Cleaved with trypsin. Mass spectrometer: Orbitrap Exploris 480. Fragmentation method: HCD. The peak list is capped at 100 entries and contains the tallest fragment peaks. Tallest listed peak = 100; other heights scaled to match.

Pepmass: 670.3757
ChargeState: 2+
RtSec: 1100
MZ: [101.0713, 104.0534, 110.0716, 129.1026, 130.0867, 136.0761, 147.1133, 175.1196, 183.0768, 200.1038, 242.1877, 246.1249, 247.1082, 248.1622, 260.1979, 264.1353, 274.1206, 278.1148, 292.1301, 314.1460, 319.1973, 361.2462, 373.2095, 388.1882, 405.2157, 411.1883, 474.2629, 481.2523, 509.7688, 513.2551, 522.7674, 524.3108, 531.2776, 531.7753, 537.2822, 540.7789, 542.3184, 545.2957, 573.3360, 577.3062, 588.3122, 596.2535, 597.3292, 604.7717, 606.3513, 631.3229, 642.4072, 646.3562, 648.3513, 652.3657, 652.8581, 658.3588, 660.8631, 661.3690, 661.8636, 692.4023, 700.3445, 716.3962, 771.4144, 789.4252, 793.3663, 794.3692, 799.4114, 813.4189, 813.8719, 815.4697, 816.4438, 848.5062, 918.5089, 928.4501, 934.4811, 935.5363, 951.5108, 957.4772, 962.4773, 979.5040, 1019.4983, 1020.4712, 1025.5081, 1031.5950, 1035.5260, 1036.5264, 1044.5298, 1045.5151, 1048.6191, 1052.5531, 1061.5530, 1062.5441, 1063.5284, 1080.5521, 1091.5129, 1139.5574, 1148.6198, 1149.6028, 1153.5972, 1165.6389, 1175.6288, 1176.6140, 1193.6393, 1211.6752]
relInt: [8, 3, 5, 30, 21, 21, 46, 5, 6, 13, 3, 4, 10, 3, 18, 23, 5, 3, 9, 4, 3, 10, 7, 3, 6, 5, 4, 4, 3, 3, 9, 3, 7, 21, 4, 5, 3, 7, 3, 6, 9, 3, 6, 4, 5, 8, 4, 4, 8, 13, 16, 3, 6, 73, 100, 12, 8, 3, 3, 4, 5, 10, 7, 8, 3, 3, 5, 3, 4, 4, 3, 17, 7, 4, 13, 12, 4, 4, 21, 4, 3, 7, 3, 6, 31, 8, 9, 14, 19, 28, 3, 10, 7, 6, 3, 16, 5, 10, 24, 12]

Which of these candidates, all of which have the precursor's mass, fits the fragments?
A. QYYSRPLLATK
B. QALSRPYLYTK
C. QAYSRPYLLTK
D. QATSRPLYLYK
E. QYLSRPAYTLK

Select E (QYLSRPAYTLK).

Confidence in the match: 0.99
Ion assignments:
- 661.8636: prec-NH3++
- 661.3690: prec-H2O++
- 147.1133: y1
- 1048.6191: y9
- 129.1026: y1-H2O
- 1080.5521: b9
- 1193.6393: b10
- 264.1353: a2
- 130.0867: y1-NH3
- 136.0761: immonium Y
- 531.7753: b9-H2O++
- 1063.5284: b9-NH3
- 260.1979: y2
- 935.5363: y8
- 1165.6389: a10
- 1062.5441: b9-H2O
- 962.4773: b8-NH3
- 979.5040: b8
- 1211.6752: y10
- 692.4023: y6
- 1176.6140: b10-NH3
- 361.2462: y3
- 292.1301: b2
- 588.3122: b10-H2O++
- 648.3513: b5
- 1052.5531: a9
- 101.0713: a1
- 631.3229: b5-NH3
- 799.4114: b7-NH3
- 373.2095: b6++
- 951.5108: a8
- 597.3292: b10++
- 405.2157: b3
- 606.3513: y10++
- 274.1206: b2-H2O
- 1175.6288: b10-H2O
- 540.7789: b9++
- 816.4438: b7
- 1031.5950: y9-NH3
- 918.5089: y8-NH3
- 481.2523: b8-H2O++
- 524.3108: y4
- 242.1877: y2-H2O
- 388.1882: b3-NH3
- 848.5062: y7